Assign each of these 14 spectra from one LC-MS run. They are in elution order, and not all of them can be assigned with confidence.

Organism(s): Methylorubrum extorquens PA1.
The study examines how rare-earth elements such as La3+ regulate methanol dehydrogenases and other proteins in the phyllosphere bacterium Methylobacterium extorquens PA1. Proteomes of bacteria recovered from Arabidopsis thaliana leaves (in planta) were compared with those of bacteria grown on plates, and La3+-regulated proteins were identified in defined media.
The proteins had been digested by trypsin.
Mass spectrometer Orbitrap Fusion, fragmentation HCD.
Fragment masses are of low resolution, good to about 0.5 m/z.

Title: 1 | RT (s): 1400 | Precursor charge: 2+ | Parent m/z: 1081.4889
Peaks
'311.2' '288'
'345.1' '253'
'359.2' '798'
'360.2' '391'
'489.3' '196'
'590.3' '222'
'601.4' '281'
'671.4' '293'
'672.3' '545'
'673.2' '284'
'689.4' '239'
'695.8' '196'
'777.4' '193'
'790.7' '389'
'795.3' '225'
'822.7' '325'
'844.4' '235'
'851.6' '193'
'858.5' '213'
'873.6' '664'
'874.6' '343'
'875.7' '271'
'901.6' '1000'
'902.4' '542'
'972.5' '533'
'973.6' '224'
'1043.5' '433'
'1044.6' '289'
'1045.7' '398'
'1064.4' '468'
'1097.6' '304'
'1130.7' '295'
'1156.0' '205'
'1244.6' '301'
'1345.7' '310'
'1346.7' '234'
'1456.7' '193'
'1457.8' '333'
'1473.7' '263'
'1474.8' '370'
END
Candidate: GSTGADTVQTNSAAGGN(+0.98)ANQPSR (80%) / GSTGADTVQTNSAAGGNAN(+0.98)QPSR (10%)
These differ only in where the modification sits.
Fragment ions under the best match:
y9	901.6
y3	359.2
y6	672.3
y9 isotope	902.4
y10	972.5
y11	1043.5
y14	1345.7
y13	1244.6
y12	1130.7
b8-H2O	671.4
y11 isotope	1044.6
y6 isotope	673.2
y5	601.4
y15	1473.7
b8	689.4
y8	844.4
y14 isotope	1346.7
y10 isotope	973.6
b7	590.3
b6	489.3
y15-NH3	1456.7

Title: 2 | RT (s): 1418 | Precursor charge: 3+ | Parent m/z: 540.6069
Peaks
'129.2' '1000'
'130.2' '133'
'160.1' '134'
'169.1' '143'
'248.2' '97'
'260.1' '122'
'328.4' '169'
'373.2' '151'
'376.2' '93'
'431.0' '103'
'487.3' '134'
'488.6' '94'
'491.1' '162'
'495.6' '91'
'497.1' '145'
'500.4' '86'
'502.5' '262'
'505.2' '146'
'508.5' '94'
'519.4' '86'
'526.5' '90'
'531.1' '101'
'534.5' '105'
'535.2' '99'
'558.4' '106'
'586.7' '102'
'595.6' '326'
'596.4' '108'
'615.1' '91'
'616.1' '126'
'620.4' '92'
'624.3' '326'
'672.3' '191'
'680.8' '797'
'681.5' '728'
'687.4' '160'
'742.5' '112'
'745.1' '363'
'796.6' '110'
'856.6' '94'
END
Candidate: MKLNEIRDN(+0.98)EGATK (95%)
Fragment ions:
y1-H2O	129.2
y12++	680.8
y13++	745.1
y11++	624.3
b3	373.2
y5	505.2
y13+++	497.1
b4	487.3
y3++	160.1
b2	260.1
b9++ or y10-H2O++	558.4
y2	248.2
y4	376.2
y6	620.4

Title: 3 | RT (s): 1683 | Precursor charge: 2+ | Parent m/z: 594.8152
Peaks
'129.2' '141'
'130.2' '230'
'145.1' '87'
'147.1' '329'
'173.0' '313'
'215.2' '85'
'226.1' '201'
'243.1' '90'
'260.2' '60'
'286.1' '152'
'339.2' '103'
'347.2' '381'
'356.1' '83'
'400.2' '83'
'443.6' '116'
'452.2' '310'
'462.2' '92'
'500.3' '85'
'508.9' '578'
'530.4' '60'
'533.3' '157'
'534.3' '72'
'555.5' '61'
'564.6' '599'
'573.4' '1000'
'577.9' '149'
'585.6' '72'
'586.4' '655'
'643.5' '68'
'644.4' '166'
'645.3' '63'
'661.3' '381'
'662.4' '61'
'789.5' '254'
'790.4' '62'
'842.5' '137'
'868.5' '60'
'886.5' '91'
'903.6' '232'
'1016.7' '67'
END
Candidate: (+43.01)-ELNKQADSIK (90%)
Fragment ions:
y9++	508.9
y3	347.2
y6	661.3
y1	147.1
b1	173.0
y8++	452.2
y7	789.5
y8	903.6
y6-NH3	644.4
y5	533.3
b2	286.1
y1-H2O	129.2
b7	842.5
y4	462.2
y8-NH3	886.5
y2-NH3	243.1
a1	145.1
a4	500.3
b3	400.2
y5 isotope	534.3
y6-H2O	643.5
y9	1016.7
y6-NH3 isotope	645.3
y7 isotope	790.4
y6 isotope	662.4
y2	260.2

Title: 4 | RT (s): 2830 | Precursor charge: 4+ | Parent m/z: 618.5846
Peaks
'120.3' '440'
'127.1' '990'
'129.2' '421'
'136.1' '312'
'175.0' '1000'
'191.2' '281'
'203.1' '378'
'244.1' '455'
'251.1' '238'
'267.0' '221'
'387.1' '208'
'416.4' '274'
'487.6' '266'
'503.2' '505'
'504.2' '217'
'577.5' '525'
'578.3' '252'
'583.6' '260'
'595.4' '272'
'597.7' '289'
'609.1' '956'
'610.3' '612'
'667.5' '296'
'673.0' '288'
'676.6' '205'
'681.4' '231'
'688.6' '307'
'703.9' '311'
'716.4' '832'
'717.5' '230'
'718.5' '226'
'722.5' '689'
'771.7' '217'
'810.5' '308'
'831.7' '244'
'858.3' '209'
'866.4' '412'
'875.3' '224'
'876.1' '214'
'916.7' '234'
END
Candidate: no peptide assigned

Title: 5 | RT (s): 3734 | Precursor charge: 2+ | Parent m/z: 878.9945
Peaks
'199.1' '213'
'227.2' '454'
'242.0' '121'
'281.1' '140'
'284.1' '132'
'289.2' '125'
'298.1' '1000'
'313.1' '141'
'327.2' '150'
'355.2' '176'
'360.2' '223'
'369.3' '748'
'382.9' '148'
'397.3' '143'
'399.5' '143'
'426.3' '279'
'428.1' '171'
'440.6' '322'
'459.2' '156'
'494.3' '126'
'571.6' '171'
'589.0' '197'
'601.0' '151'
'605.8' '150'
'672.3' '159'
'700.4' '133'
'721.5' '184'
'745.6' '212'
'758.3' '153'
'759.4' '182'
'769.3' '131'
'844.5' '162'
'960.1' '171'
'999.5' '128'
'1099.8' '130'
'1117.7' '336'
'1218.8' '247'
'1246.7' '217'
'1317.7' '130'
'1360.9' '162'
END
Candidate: LIAVAATGTDVVDK(+43.01)AAAK (85%)
Fragment ions:
b3	298.1
a4	369.3
b2	227.2
y11	1117.7
y12	1218.8
y4	360.2
a2	199.1
y7	745.6
y8	844.5
y14	1360.9
y12-H2O++	601.0
b4	397.3
y3	289.2

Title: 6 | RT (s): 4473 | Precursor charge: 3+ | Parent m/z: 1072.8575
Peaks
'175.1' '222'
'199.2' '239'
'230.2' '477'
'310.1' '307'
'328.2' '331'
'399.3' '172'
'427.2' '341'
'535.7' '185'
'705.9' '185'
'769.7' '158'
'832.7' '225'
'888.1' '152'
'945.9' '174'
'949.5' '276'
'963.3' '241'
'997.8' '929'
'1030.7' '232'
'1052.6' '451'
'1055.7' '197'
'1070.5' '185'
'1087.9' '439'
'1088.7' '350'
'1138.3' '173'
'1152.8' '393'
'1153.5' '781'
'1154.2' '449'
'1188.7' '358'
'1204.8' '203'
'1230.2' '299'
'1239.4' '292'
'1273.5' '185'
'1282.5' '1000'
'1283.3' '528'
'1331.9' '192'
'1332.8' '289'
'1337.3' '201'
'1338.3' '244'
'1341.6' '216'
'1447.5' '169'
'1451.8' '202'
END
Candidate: LLPTEVSTAPAAAEREEEEEDLN(+0.98)ADAVFAK (75%)
Fragment ions:
y24++	1282.5
y28+++ or y17++	997.8
y21++	1152.8
y22++	1188.7
y23-H2O++	1230.2
y23++ or b23-H2O++	1239.4
y9	949.5
a2	199.2
b25++	1341.6
b13-H2O	1204.8
y13	1451.8
y25++	1331.9
y24-H2O++	1273.5
y27++	1447.5

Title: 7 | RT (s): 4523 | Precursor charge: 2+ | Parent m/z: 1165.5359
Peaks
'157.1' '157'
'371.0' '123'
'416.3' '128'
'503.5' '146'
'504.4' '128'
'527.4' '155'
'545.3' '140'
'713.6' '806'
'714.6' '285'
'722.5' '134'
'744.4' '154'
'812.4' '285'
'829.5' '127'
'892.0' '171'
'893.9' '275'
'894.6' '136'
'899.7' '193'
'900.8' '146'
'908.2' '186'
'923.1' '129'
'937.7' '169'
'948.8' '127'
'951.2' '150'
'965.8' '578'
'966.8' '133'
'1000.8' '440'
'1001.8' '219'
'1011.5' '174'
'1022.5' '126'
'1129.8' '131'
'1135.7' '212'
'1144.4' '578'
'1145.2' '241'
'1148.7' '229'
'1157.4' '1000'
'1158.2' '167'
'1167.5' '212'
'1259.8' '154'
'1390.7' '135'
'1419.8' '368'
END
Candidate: (+43.01)-LEDGSYGFC(+57.02)EETGEPISLKR (85%)
Fragment ions:
y6	713.6
y17++	965.8
y9	1000.8
y14++	812.4
y6 isotope	714.6
y15++	893.9
y9 isotope	1001.8
y8	899.7
b1	157.1
b5-H2O	527.4
y4	503.5
b5	545.3
b8-H2O	894.6
y10	1129.8
y3	416.3

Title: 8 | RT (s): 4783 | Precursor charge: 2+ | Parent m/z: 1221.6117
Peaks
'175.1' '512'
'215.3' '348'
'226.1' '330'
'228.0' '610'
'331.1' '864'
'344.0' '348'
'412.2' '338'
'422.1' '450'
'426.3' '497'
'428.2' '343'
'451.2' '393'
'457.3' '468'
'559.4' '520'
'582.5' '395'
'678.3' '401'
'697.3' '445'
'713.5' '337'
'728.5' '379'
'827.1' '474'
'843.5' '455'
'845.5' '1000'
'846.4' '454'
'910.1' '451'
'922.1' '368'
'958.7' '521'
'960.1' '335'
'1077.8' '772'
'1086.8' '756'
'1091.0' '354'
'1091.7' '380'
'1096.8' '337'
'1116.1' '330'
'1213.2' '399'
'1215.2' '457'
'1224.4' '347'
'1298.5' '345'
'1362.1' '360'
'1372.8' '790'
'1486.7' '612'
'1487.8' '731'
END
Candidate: GDVQGSVEAIN(+0.98)GALTALGNDEVGVR (60%) / GDVQGSVEAINGALTALGN(+0.98)DEVGVR (15%)
These differ only in where the modification sits.
Fragment ions under the best match:
y8	845.5
y3	331.1
y15	1486.7
y9	958.7
y5	559.4
y1	175.1
b5	457.3
b9	843.5
y8 isotope	846.4

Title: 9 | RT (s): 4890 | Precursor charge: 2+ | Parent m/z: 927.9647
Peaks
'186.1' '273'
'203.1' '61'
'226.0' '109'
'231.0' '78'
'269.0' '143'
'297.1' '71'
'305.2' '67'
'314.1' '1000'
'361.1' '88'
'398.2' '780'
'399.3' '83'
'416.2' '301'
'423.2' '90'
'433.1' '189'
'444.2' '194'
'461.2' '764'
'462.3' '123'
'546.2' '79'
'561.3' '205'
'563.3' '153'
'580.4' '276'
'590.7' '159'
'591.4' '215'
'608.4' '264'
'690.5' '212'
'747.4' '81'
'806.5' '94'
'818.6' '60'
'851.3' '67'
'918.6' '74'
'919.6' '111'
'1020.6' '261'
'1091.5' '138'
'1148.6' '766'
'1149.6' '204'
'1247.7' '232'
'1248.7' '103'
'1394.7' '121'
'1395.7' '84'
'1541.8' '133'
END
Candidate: (+57.02)-AGQFFVGATLNMYPGPK (45%)
Fragment ions:
b3	314.1
y4	398.2
y11	1148.6
b4	461.2
a5	580.4
b2	186.1
b5	608.4
y9	1020.6
y12	1247.7
b5-NH3	591.4
y5	561.3
y11 isotope	1149.6
b4-NH3	444.2
y10	1091.5
y14	1541.8
b4 isotope	462.3
y13	1394.7
y12 isotope	1248.7
y7	806.5
y13 isotope	1395.7
y4 isotope	399.3
b7-NH3	747.4
y10++	546.2
b9-H2O	918.6
b3-NH3	297.1
b8-NH3	818.6

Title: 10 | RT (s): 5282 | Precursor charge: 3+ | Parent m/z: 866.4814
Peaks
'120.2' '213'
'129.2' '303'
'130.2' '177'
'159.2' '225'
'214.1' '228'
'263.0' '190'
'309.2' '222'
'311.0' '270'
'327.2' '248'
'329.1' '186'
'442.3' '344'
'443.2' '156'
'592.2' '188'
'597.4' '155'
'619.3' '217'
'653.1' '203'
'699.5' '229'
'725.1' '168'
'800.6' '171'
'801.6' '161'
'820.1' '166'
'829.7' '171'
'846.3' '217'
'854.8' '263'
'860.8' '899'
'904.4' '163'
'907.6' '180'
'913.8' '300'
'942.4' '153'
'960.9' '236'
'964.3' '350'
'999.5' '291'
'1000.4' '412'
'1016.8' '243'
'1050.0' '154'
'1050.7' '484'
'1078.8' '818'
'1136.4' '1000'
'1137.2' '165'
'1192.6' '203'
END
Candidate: (+27.99)-GKLDGTAIRVPTPNVSAVDLVFTAK (85%)
Fragment ions:
y22++	1136.4
precursor-H2O+++	860.8
y21++	1078.8
y18++	964.3
b4	442.3
y1-H2O	129.2
y19++	999.5
b3	327.2
b19++	960.9
b2	214.1
b3-H2O	309.2
b12++	619.3
immonium F	120.2
y23++	1192.6
y17++	907.6
y16++	829.7
b14++	725.1
y20++	1050.0

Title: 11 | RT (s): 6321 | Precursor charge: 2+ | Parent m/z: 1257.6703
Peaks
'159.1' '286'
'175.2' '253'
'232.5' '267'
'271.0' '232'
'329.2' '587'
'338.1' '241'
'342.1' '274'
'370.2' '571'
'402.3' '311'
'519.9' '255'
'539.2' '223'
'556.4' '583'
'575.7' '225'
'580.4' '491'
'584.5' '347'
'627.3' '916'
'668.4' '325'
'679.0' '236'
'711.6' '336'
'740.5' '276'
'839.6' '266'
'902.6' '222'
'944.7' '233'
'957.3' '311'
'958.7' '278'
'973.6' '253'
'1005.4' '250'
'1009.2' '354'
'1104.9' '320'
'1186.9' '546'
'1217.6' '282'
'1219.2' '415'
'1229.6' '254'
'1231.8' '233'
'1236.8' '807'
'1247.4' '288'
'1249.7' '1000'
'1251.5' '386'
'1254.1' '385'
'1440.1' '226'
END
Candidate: (+43.01)-VQVGEALVGDGNEVAHIDLIIGPR (40%)
Fragment ions:
b6	627.3
y3	329.2
b5	556.4
b3	370.2
y23++	1186.9
y6	668.4
y10	1104.9
b7	740.5
a3	342.1
b8	839.6
y1	175.2
y18++	944.7
b2	271.0
b5-NH3	539.2

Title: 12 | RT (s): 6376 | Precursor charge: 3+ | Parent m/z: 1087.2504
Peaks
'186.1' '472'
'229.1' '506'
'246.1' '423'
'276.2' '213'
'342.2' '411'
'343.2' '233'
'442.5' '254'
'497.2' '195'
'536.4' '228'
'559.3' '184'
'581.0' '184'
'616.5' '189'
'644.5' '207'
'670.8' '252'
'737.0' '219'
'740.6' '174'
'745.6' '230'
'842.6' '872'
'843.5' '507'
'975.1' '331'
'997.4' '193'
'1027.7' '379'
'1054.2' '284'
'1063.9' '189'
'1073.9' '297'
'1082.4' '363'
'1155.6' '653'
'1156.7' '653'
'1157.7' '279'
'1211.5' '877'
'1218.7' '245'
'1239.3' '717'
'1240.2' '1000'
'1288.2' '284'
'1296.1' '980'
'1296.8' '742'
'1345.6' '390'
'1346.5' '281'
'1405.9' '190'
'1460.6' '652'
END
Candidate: (+43.01)-GKITQVIGPVVDVQFDDHLPEILNALETR (20%) / GK(+43.01)ITQVIGPVVDVQFDDHLPEILNALETR (15%)
These differ only in where the modification sits.
Fragment ions under the best match:
y23++	1296.1
y22++	1239.3
y10	1155.6
b2	229.1
b3	342.2
y24++	1345.6
y28+++ or y18-H2O++	1054.2
y17+++	670.8
y2	276.2
y12	1405.9

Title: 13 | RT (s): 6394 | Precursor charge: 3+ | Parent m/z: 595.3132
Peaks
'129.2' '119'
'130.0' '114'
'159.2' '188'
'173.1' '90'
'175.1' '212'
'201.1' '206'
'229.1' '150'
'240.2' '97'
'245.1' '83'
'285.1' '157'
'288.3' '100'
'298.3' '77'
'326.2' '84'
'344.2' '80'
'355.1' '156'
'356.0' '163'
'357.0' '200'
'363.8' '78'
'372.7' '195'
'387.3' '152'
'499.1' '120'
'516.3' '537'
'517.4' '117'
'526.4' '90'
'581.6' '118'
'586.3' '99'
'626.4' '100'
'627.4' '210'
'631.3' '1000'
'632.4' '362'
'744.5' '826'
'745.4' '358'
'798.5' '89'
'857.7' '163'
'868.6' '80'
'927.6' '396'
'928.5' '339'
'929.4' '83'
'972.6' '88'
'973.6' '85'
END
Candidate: (+43.01)-EKPEVWDILDEVIR (30%) / EK(+43.01)PEVWDILDEVIR (15%)
These differ only in where the modification sits.
Fragment ions under the best match:
y5	631.3
y6	744.5
y4	516.3
b7	927.6
y5 isotope	632.4
y6 isotope	745.4
y1	175.1
y6++	372.7
immonium W	159.2
y3	387.3
y4 isotope	517.4
y2	288.3
b5	626.4
b1	173.1
y8	972.6
y6-H2O++	363.8

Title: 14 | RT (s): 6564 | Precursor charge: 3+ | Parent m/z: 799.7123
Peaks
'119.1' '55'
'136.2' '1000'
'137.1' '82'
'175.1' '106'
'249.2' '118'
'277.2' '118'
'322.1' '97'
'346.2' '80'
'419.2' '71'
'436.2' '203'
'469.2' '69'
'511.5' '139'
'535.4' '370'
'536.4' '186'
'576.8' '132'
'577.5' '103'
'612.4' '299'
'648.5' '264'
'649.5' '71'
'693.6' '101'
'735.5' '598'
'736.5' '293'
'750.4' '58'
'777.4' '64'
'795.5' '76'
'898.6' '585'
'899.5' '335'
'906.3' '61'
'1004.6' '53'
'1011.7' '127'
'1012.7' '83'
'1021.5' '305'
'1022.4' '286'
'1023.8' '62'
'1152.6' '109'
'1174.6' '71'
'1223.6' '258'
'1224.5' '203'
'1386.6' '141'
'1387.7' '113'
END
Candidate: (+43.01)-DIGRYEEDMAYLYSLVNFR (40%)
Fragment ions:
immonium Y	136.2
y6	735.5
y7	898.6
y4	535.4
y7 isotope	899.5
b8	1021.5
b10++	612.4
y6 isotope	736.5
y5	648.5
b10	1223.6
y3	436.2
b10 isotope	1224.5
b11	1386.6
b8++	511.5
b9++	576.8
y8	1011.7
b11 isotope	1387.7
b9	1152.6
y1	175.1
b11++	693.6
y8 isotope	1012.7
y5 isotope	649.5
y3-NH3	419.2
y9	1174.6
b6	777.4
b7	906.3
b12++	750.4
b8-NH3	1004.6